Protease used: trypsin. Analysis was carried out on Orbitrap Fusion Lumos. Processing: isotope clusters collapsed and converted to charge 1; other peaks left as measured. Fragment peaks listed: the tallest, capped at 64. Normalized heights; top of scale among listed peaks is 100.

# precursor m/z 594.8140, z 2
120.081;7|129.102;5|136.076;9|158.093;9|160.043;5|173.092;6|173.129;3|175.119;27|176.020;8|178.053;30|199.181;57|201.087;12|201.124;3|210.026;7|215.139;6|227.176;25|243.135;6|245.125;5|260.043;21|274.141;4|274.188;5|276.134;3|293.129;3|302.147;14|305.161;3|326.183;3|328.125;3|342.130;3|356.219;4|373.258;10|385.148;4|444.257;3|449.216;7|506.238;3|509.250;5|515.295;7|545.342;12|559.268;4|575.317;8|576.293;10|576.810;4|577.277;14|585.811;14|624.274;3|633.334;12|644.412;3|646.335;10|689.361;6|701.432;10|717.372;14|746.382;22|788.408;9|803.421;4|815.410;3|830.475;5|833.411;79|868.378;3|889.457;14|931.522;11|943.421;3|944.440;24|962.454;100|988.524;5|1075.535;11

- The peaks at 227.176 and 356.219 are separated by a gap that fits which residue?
  For a gap of 129.043, the match is glutamine (Q) with deamidation, with residue mass 129.043.

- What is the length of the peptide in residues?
  It contains 11 residues.

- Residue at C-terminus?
  Arginine, i.e. R.

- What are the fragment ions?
    962.45 y9
  833.41 y8
  199.18 a2
  175.12 y1
  227.18 b2
  944.44 y9-18
  746.38 y7
  585.81 precursor-18^2+
  1075.54 y10
  373.26 y3
  158.09 y1-17
  575.32 y5
  215.14 int LQ[+0.9840]-28
  689.36 y6
  243.14 int LQ[+0.9840]
  274.19 y2
  356.22 b3
  815.41 y8-18

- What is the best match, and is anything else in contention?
  LLQ[+0.9840]SGNSDVVR
How sure: 0.99
Next best: none found

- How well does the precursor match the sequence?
  The m/z calculates to 594.8146, so the error is -1.0 ppm.

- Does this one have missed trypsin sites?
  The peptide contains none.

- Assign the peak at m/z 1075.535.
  m/z: 1075.535 | Ion: y10 | Description: the last 10 residues (LQSGNSDVVR), charge 1+

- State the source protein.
  Plakophilin-1 (Pkp1, P97350), residues 583 to 593.